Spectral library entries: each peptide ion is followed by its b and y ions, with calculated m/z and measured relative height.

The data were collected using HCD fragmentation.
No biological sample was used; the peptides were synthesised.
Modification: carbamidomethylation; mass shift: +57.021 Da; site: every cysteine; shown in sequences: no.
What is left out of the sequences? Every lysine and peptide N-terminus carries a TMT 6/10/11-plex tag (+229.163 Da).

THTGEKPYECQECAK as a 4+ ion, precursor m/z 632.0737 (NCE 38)
234.642 30 b2^2+
285.166 50 b3^2+
304.175 80 y3^2+
313.677 40 b4^2+
331.218 70 b1
371.554 200 b6^3+
376.276 519 y1
378.198 120 b5^2+
403.905 70 b7^3+
447.313 649 y2
458.259 90 b8^3+
468.277 150 b2
501.273 220 b9^3+
554.617 80 b10^3+
556.827 999 b6^2+
569.324 30 b3
597.303 50 b11^3+
605.353 40 b7^2+
607.344 599 y3
640.317 20 b12^3+
686.885 150 b8^2+
736.386 240 y4
751.406 290 b9^2+
755.389 70 b5
831.422 90 b10^2+
864.445 30 y5
895.451 60 b11^2+
959.972 30 b12^2+
1024.475 20 y6

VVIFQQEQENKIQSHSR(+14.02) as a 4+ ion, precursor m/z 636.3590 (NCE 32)
189.135 60 y1
276.167 30 y2
329.239 50 b1
413.226 50 y3
428.307 320 b2
490.606 30 y10^3+
500.258 90 y4
541.391 999 b3
549.833 60 y7^2+
576.306 30 y12^3+
606.854 200 y8^2+
628.316 150 y5
671.375 320 y9^2+
688.460 509 b4
735.405 450 y10^2+
741.400 70 y6
799.926 430 y11^2+
816.518 200 b5
863.955 350 y12^2+
927.985 60 y13^2+
944.577 60 b6
1073.619 40 b7

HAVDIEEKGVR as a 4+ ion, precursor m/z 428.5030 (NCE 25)
175.119 40 y1
184.118 60 b1^2+
219.637 140 b2^2+
269.171 120 b3^2+
326.684 330 b4^2+
331.209 20 y3
344.737 70 y4^2+
353.884 20 y7^3+
367.229 220 b1
383.226 20 b5^2+
409.258 170 y5^2+
425.249 10 y9^3+
438.266 350 b2
447.748 30 b6^2+
460.934 10 b8^3+
473.780 420 y6^2+
530.322 300 y7^2+
537.335 40 b3
587.835 999 y8^2+
637.369 110 y9^2+
652.362 130 b4
672.888 20 y10^2+
765.446 10 b5

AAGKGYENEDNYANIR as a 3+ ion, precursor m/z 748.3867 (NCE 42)
175.119 999 y1
288.203 230 y2
301.207 729 b1
372.244 360 b2
393.766 130 b4^2+
402.246 130 y3
422.276 280 b5^2+
429.266 210 b3
473.283 200 y4
503.808 250 b6^2+
568.329 300 b7^2+
625.351 210 b8^2+
636.346 150 y5
689.872 80 b9^2+
747.385 340 b10^2+
750.389 749 y6
786.524 10 b4
804.407 180 b11^2+
843.545 20 b5
865.416 140 y7
994.459 50 y8
1108.502 80 y9
1237.544 40 y10
1249.694 10 b8
1400.608 20 y11
1457.629 30 y12

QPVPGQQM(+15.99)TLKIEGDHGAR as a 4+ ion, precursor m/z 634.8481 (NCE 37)
175.119 111 y1
303.178 37 y3
358.229 999 b1
440.236 592 y4
455.282 148 b2
554.350 851 b3
606.338 148 y9^2+
612.285 148 y6
662.880 148 y10^2+
708.424 111 b5
713.404 259 y11^2+
741.327 111 y7
786.922 74 y12^2+
836.483 111 b6
854.411 74 y8
943.491 37 y15^2+
1111.577 111 b8

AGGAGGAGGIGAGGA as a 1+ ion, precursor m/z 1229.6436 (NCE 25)
486.287 250 b4
543.309 180 b5
600.330 190 b6
671.367 519 b7
728.389 350 b8
785.410 310 b9
898.494 999 b10
929.444 260 y14
955.516 270 b11
1026.553 629 b12
1083.574 380 b13